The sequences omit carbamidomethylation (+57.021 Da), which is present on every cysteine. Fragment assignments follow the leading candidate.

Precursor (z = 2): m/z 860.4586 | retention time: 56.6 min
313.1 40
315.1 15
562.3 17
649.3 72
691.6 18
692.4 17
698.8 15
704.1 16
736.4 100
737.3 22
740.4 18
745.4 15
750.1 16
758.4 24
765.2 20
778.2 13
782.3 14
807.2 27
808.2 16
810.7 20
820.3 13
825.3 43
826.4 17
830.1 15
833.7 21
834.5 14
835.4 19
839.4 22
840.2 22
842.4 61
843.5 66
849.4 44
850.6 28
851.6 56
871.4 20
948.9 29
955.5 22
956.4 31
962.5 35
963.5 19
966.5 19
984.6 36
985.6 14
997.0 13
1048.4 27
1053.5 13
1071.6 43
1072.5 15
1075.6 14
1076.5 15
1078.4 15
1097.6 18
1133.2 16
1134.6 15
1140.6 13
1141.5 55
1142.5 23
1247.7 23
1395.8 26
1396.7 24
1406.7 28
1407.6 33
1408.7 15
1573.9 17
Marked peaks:
- 562.3: y5
- 649.3: y6 +S
- 736.4: y7 +S
- 849.4: y8 +I
- 962.5: y9 +L
- 1075.6: y10 +I
- 1247.7: y12 +TA
- 758.4: b9
- 871.4: b10 +L
- 984.6: b11 +I
- 1071.6: b12 +S
- 1573.9: b17
- 740.4: b9-H2O
- 966.5: b11-H2O
- 1053.5: b12-H2O
- 1140.6: b13-H2O
- 851.6: precursor-H2O++
- 737.3: y7 M+1
- 850.6: y8 M+1
- 963.5: y9 M+1
- 985.6: b11 M+1
- 1072.5: b12 M+1
ID: GGSTAVTAILISSNDSVK
Certainty: 90%
Elemental formula: C72H126N20O28 | Calculated monoisotopic mass: 1718.9050 Da | Precursor error: -1.4 ppm | Explained intensity: 40% | Bond coverage: 8 of 17 | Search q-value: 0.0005 | Order not shown by the fragments: G1-V6, T7-A8, N14-V17

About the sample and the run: Proteolysis: trypsin. Note that fragmentation was by CID. Fragments were measured at unit resolution, so match them within 0.5 m/z.